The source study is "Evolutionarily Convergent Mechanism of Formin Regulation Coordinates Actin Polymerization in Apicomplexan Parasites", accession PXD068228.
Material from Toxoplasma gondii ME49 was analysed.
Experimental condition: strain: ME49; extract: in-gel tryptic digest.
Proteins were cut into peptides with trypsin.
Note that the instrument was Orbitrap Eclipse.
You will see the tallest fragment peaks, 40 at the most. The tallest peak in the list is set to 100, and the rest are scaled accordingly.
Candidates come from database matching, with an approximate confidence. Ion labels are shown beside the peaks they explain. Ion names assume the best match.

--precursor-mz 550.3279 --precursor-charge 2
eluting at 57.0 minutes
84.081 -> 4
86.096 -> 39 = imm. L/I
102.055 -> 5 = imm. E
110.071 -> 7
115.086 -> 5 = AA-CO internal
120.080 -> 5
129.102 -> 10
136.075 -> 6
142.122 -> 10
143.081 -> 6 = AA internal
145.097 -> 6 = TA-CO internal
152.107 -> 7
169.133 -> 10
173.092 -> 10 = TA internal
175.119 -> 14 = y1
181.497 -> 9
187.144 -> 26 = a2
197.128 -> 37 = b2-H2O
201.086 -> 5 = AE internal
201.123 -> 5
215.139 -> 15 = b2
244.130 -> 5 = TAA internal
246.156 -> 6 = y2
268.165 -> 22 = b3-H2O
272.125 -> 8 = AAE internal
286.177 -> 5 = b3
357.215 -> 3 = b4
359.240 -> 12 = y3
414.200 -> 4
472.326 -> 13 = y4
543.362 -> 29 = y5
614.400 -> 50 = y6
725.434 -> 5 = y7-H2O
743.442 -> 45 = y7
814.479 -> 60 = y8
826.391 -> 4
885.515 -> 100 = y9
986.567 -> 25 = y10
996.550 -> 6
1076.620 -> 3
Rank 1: LTAAEAAILAR
P(correct): 0.99
Could also be: n/a
Chemical formula: C48H86N14O15
Theoretical neutral mass: 1098.6397 Da
Mass error: +1.4 ppm
Explained intensity: 86%
Taxon: Toxoplasma gondii
Measured neutral mass: 1098.641 Da
Order not shown by the fragments: none